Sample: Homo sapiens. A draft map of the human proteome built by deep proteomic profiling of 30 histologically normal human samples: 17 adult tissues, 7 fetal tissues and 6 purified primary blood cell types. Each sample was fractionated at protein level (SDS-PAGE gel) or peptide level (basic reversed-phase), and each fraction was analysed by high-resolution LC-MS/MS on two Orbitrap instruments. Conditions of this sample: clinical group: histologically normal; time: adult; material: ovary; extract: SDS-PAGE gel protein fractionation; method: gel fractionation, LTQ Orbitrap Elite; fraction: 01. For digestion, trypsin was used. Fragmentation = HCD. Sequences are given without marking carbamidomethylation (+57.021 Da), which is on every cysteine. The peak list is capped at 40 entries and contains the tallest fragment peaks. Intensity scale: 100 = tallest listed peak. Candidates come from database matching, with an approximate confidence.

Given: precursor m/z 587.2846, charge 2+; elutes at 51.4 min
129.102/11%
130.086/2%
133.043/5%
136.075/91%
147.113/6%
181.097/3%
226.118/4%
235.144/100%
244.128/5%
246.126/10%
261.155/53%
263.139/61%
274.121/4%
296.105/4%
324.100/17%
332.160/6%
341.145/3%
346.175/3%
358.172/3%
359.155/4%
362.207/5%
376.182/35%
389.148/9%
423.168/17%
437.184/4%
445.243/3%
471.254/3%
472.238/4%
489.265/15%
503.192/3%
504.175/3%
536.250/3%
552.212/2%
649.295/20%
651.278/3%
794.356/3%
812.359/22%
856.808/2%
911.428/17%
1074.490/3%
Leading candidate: VYVYCIN[Deamidated]NK (0.95)
PTMs: deamidation on N7; Calculated mass: 1172.5536 Da; Precursor mass error: +0.9 ppm; Share of listed intensity explained: 94%; Cleavages seen: 8 of 8; Protein's organism: Homo sapiens; Precursor neutral mass: 1172.555 Da
Fragment assignments: y1-H2O (129.102) | y1-NH3 (130.086) | imm(C(cam)) (133.043) | imm(Y) (136.075) | y1 (147.113) | a2 (235.144) | y2-NH3 (244.128) | internal CI-CO (246.126) | y2 (261.155) | b2 (263.139) | internal CI (274.121) | internal YC-CO (296.105) | internal YC (324.100) | y3-H2O (358.172) | y3-NH3 (359.155) | b3 (362.207) | y3 (376.182) | internal CIN[Deamidated] (389.148) | internal VYC (423.168) | internal YCI (437.184) | y4-H2O (471.254) | y4-NH3 (472.238) | y4 (489.265) | internal CIN[Deamidated]N (503.192) | internal VYCI (536.250) | internal YCIN[Deamidated] (552.212) | y5 (649.295) | y6 (812.359) | y7 (911.428) | y8 (1074.490)